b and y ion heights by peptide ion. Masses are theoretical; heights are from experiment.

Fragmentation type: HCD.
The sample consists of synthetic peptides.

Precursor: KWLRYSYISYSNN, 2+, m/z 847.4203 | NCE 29
1447.737 / 13 "b11"
1379.659 / 7 "y11"
1360.705 / 32 "b10"
1266.575 / 5 "y10"
1197.641 / 40 "b9"
1110.609 / 100 "b8"
997.525 / 44 "b7"
834.462 / 13 "b6"
781.394 / 31 "b12++"
747.430 / 5 "b5"
724.372 / 28 "b11++"
697.315 / 7 "y6"
680.856 / 25 "b10++"
599.324 / 44 "b9++"
584.367 / 13 "b4"
584.231 / 24 "y5"
555.808 / 23 "b8++"
499.266 / 12 "b7++"
497.199 / 20 "y4"
428.266 / 5 "b3"
417.735 / 2 "b6++"
334.136 / 63 "y3"
315.182 / 5 "b2"
247.104 / 66 "y2"
133.061 / 34 "y1"

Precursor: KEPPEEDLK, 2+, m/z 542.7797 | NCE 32
956.457 / 6 "y8"
938.447 / 8 "b8"
827.415 / 100 "y7"
825.362 / 9 "b7"
730.362 / 17 "y6"
633.309 / 2 "y5"
504.266 / 3 "y4"
414.211 / 50 "y7++"
375.224 / 2 "y3"
365.685 / 3 "y6++"
355.198 / 2 "b3"
260.197 / 29 "y2"
258.145 / 9 "b2"
147.113 / 9 "y1"

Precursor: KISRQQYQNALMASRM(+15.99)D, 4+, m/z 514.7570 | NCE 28
839.375 / 6 "y7"
731.385 / 5 "b12++"
726.291 / 55 "y6"
665.865 / 39 "b11++"
609.323 / 100 "b10++"
595.250 / 45 "y5"
573.804 / 66 "b9++"
524.213 / 20 "y4"
516.783 / 20 "b8++"
452.754 / 3 "b7++"
444.246 / 2 "b11+++"
437.181 / 2 "y3"
420.191 / 1 "y7++"
406.551 / 10 "b10+++"
382.872 / 9 "b9+++"
371.222 / 1 "b6++"
363.649 / 9 "y6++"
344.858 / 2 "b8+++"
298.129 / 4 "y5++"
134.045 / 3 "y1"

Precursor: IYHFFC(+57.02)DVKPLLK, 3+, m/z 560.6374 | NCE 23
1119.623 / 1 "y9"
1082.476 / 5 "b8"
983.408 / 11 "b7"
812.524 / 2 "y7"
783.911 / 13 "y12++"
767.400 / 15 "b12++"
710.858 / 4 "b11++"
708.350 / 2 "b5"
702.379 / 71 "y11++"
697.497 / 1 "y6"
633.849 / 31 "y10++"
598.429 / 3 "y5"
560.315 / 100 "y9++"
492.208 / 3 "b7++"
486.781 / 3 "y8++"
470.334 / 8 "y4"
414.214 / 13 "b3"
349.252 / 21 "y6++"
299.718 / 1 "y5++"
277.155 / 10 "b2"
147.113 / 8 "y1"

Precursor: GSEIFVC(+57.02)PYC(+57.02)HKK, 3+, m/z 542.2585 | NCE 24
1091.512 / 2 "y8"
992.444 / 6 "y7"
832.413 / 14 "y6"
740.857 / 31 "y11++"
676.336 / 64 "y10++"
619.794 / 100 "y9++"
572.297 / 1 "y4"
546.260 / 25 "y8++"
534.256 / 1 "b5"
496.726 / 26 "y7++"
416.710 / 4 "y6++"
387.187 / 6 "b4"
275.208 / 1 "y2"
274.103 / 19 "b3"
147.113 / 2 "y1"
145.061 / 13 "b2"

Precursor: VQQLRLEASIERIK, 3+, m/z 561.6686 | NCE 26
1025.574 / 2 "b9"
945.536 / 1 "y8"
938.542 / 2 "b8"
867.505 / 3 "b7"
816.494 / 8 "y7"
792.465 / 23 "y13++"
768.946 / 3 "b13++"
745.457 / 9 "y6"
728.436 / 100 "y12++"
712.404 / 2 "b12++"
664.406 / 20 "y11++"
658.425 / 5 "y5"
607.864 / 8 "y10++"
545.341 / 12 "y4"
529.814 / 1 "y9++"
513.291 / 5 "b9++"
473.272 / 1 "y8++"
469.775 / 5 "b8++"
434.256 / 9 "b7++"
416.298 / 3 "y3"
408.751 / 9 "y7++"
373.232 / 8 "y6++"
369.735 / 2 "b6++"
356.193 / 5 "b3"
329.716 / 3 "y5++"
313.193 / 4 "b5++"
260.197 / 1 "y2"
228.134 / 31 "b2"
147.113 / 7 "y1"

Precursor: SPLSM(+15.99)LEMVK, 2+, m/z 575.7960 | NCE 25
1004.479 / 12 "b9"
966.500 / 48 "y8"
905.411 / 8 "b8"
853.416 / 86 "y7"
766.384 / 20 "y6"
645.328 / 6 "b6"
619.348 / 12 "y5"
532.280 / 100 "y9++"
532.244 / 4 "b5"
506.264 / 12 "y4"
483.754 / 22 "y8++"
385.208 / 10 "b4"
377.222 / 14 "y3"
298.176 / 26 "b3"
246.181 / 10 "y2"
185.092 / 38 "b2"
147.113 / 28 "y1"

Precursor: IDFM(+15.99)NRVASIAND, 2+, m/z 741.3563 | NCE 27
1368.621 / 3 "y12"
1253.594 / 3 "y11"
1234.625 / 52 "b11"
1163.588 / 71 "b10"
1106.526 / 5 "y10"
1050.504 / 58 "b9"
963.472 / 54 "b8"
959.490 / 8 "y9"
892.435 / 28 "b7"
793.366 / 13 "b6"
674.838 / 6 "b12++"
617.816 / 10 "b11++"
590.278 / 7 "y6"
582.298 / 13 "b10++"
525.755 / 32 "b9++"
523.222 / 4 "b4"
519.241 / 11 "y5"
482.239 / 11 "b8++"
446.721 / 3 "b7++"
432.209 / 11 "y4"
376.187 / 7 "b3"
319.125 / 75 "y3"
248.088 / 100 "y2"
229.118 / 17 "b2"
134.045 / 6 "y1"

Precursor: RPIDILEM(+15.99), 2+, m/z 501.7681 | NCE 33
837.483 / 77 "b7"
708.440 / 89 "b6"
595.356 / 80 "b5"
482.272 / 86 "b4"
408.180 / 4 "y3"
367.245 / 5 "b3"
295.096 / 16 "y2"
254.161 / 3 "b2"
166.053 / 100 "y1"